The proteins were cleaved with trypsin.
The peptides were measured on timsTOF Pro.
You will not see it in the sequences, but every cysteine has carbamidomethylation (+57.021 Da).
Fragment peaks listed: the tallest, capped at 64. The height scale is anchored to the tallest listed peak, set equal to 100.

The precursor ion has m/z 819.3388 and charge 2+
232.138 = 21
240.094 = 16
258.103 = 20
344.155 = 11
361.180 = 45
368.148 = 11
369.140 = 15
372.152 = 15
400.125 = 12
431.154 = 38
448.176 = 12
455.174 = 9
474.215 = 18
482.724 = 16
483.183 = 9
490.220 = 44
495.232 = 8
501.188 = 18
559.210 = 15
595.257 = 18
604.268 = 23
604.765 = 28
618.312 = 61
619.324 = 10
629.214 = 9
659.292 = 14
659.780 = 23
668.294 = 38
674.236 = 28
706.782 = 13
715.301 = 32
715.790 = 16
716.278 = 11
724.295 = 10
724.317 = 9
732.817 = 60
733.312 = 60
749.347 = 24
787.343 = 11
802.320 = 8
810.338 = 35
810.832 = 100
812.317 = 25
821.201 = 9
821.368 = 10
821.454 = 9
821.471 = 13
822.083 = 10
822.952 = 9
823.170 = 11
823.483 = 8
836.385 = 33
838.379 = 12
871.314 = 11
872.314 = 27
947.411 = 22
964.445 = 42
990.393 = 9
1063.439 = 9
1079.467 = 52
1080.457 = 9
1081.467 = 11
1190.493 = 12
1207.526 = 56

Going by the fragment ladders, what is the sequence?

The 2+ precursor at m/z 819.3388 corresponds to a neutral mass of 1636.663 Da.

y series, read from the C-terminus, starting from water plus a proton (19.018):
y2 232.138: +213.120 = a gap that fits G + R, or N + V (order open)
y3 361.180: +129.042 = E
y4 490.220: +129.040 = E
y5 618.312: +128.092 = K
y6 749.347: +131.035 = M
y7 836.385: +87.038 = S
y8 964.445: +128.060 = Q
y9 1079.467: +115.022 = D
y10 1207.526: +128.059 = Q
MH+ minus the last y ion: 430.14 = a stretch that the mass alone does not identify

In the b series, reading runs from the N-terminus and begins at a proton (1.007):
b 431.154: +430.147 = a stretch that the mass alone does not identify
b 559.210: +128.056 = Q
b 674.236: +115.026 = D

Sequence with mass gaps: [430.147]QDQSMKEE[213.120].

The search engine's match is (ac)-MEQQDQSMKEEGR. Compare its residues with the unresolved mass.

430.147: (ac)-MEQ, 430.152 by calculation
213.120: GR, 213.123 by calculation
The whole peptide comes to 1636.682 Da, against 1636.663 measured.

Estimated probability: 0.99
Interpreted peaks:
m/z 810.832: p-NH3++
m/z 618.312: y5
m/z 732.817: y12++
m/z 1207.526: y10
m/z 1079.467: y9
m/z 361.180: y3
m/z 490.220: y4
m/z 964.445: y8
m/z 431.154: b3
m/z 668.294: y11++
m/z 810.338: p-H2O++
m/z 836.385: y7
m/z 604.765: y10++ 13C
m/z 674.236: b5
m/z 872.314: b7-NH3
m/z 749.347: y6
m/z 659.780: y11-NH3++
m/z 604.268: y10++
m/z 947.411: y8-NH3
m/z 232.138: y2
m/z 474.215: y8-NH3++
m/z 595.257: y10-H2O++
m/z 501.188: EQQD internal
m/z 482.724: y8++
m/z 559.210: b4
m/z 659.292: y11-H2O++
m/z 1190.493: y10-NH3
m/z 871.314: b7-H2O
m/z 344.155: y3-NH3
m/z 724.295: y12-NH3++